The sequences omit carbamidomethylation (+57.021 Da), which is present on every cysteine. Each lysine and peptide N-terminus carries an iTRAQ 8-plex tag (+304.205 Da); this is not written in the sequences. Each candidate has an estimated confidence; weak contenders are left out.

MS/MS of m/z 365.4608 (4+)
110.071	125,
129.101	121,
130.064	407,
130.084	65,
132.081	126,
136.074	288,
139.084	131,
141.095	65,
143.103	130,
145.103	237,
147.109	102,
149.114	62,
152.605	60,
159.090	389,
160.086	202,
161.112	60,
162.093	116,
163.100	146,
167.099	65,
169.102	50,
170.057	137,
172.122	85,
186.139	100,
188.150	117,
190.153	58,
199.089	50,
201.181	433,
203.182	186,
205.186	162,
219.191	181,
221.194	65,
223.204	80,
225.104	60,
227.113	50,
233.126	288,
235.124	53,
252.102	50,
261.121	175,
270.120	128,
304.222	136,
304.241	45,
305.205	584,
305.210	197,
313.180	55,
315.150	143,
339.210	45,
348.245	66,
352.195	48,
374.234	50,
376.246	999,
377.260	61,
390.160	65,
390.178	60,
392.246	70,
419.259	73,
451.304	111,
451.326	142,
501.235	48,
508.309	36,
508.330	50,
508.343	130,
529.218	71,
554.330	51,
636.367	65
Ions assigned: 376.246: b1, 159.090: W immonium, 136.074: Y immonium, 451.326: y1, 508.343: y2, 636.367: b3
Matches:
1) APYEWGK (90%)
Mods: only the fixed ones | Calculated monoisotopic mass: 1457.8128 Da | Intensity explained: 23% | Bond coverage: 4 of 6 | Source protein: folate gamma-glutamyl hydrolase (GGH, A0ABI7WHL4) | Measured neutral mass: 1457.814 Da | Residues whose order the peaks leave open: P2-Y3, E4-W5

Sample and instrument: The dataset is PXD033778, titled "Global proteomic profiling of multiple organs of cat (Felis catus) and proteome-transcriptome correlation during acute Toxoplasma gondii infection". Species sampled: Felis catus. Proteins were subjected to digestion with trypsin. Run on TripleTOF 5600.